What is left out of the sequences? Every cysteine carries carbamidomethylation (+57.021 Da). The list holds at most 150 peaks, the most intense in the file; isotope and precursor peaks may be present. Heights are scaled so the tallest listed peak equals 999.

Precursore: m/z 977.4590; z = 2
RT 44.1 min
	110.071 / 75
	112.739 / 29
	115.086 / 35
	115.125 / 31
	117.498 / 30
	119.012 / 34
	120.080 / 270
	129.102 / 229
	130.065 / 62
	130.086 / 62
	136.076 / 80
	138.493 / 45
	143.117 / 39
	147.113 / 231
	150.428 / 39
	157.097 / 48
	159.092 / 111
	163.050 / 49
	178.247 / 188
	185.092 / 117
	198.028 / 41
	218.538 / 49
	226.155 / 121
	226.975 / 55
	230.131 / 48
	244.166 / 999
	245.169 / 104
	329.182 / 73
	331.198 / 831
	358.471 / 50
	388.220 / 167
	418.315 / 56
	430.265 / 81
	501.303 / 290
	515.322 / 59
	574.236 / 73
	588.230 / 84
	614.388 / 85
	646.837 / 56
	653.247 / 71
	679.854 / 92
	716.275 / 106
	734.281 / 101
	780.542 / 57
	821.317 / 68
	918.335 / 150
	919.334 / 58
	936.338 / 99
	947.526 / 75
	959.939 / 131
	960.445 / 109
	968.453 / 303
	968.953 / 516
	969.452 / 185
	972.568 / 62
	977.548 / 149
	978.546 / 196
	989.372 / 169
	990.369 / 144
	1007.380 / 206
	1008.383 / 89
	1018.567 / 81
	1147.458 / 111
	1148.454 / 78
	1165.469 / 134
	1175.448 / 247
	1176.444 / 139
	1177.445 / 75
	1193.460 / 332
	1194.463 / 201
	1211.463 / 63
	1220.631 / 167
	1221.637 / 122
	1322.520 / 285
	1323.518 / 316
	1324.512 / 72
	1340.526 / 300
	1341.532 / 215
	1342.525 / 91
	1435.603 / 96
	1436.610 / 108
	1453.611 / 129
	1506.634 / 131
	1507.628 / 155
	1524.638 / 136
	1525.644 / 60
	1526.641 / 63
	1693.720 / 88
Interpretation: unknown

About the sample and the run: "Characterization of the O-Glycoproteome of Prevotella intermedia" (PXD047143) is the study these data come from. The sample was obtained from Prevotella intermedia ATCC 25611 = DSM 20706. Experimental condition: strain: ATCC 25611. The enzyme used for digestion was trypsin. Acquisition was done on Orbitrap Fusion Lumos.